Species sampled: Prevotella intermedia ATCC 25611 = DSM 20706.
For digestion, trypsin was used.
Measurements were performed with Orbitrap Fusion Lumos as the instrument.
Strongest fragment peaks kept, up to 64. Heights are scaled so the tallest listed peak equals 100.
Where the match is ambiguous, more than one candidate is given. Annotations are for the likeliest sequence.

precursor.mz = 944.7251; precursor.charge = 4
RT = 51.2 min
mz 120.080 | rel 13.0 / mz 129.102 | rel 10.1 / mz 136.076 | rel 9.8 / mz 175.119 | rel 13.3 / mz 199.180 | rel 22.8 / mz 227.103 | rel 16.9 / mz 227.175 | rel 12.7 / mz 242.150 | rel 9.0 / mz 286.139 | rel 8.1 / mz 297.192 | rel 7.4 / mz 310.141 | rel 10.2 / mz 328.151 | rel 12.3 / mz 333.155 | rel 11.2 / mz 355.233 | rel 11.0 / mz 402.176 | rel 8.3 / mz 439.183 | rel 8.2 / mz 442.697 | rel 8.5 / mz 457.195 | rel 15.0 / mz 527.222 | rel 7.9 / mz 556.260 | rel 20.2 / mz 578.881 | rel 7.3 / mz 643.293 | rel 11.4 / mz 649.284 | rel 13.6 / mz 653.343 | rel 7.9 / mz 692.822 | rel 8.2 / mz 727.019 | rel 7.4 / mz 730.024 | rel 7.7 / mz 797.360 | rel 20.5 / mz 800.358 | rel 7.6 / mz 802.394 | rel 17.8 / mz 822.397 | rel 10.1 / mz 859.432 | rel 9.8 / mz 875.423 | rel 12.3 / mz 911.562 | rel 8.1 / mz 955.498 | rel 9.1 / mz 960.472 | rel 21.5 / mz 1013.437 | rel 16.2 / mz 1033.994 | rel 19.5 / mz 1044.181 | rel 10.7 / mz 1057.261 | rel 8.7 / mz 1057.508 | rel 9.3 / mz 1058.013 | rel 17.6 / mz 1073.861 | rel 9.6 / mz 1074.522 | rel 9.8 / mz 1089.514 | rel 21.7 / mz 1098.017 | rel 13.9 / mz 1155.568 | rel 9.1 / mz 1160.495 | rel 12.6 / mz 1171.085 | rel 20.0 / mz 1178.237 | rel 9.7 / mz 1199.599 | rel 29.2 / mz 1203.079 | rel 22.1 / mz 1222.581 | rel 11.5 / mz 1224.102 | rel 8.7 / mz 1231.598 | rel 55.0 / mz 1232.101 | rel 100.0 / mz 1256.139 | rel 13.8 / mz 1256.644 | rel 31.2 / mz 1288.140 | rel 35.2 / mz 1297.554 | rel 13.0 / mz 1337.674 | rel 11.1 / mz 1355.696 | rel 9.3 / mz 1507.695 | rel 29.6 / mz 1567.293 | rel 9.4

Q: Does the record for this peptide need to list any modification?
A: Yes, as follows: oxidation on M17 and carbamidomethylation on C30.

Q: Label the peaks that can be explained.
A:
1232.101  y21(2+) iso1
1231.598  y21(2+)
1288.140  y22(2+)
1256.644  y22-CH4SO(2+) iso1
1507.695  y12
1199.599  y21-CH4SO(2+)
199.180  a2
1203.079  y20(2+)
1089.514  y18-NH3(2+)
960.472  y16(2+)
797.360  y6
556.260  int. PETEV
1171.085  y20-CH4SO(2+)
1033.994  y17(2+)
802.394  y20(3+)
227.103  int. PE
1013.437  y8
457.195  int. PETE
1098.017  y18(2+)
1256.139  y22-CH4SO(2+)
649.284  y10(2+)
175.119  y1
120.080  Imm-F
1297.554  y10
227.175  b2
1160.495  y9
328.151  int. PET
875.423  y14(2+)
1222.581  y21-H2O(2+)
333.155  int. QGF
1337.674  y23(2+)
355.233  b3
1044.181  y27(3+)
310.141  int. PET-H2O
955.498  b26(3+)
242.150  int. LQ

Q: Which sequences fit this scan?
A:
#1 LLQGFSPETEVIGPIQM[Oxidation]GLNKPIHFTDFEC[Carbamidomethyl]SVR: 0.99